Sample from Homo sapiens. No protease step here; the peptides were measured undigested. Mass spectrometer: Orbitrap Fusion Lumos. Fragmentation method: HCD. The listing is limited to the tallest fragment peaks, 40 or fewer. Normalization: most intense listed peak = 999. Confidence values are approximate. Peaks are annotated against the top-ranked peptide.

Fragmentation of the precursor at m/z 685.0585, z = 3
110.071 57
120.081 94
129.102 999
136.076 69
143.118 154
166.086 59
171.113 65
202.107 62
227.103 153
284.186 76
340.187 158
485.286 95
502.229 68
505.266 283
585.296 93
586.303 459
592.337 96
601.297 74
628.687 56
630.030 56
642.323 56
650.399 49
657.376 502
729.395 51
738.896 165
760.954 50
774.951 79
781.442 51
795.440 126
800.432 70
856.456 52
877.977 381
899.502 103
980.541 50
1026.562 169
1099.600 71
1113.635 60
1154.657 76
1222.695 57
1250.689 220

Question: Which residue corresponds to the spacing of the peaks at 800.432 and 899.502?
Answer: The observed gap, 99.070, agrees with the residue mass of valine (V), 99.068.

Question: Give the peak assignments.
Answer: y1+ +F at 166.086 | y4+ +PEL at 505.266 | y5+ +H at 642.323 | y7+ +TL at 856.456 | y9+ +GI at 1026.562 | y10+ +K at 1154.657 | y15++ at 877.977 | b2+ +GL at 171.113 | b7+ at 800.432 | b8+ +V at 899.502 | b14++ at 774.951 | a2+ at 143.118 | internal PEL at 340.187 | internal PFEQ at 502.229 | internal PFEQV at 601.297 | internal PFEQVK at 729.395 | imm(H) at 110.071 | imm(F) at 120.081

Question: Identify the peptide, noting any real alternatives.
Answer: GLKPFEQVKGITLHPELF [90%]

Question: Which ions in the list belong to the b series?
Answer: b2, b7, b8 and b14.

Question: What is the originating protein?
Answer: Long-chain-fatty-acid--CoA ligase 1 (ACSL1, P33121), residues 646 to 663.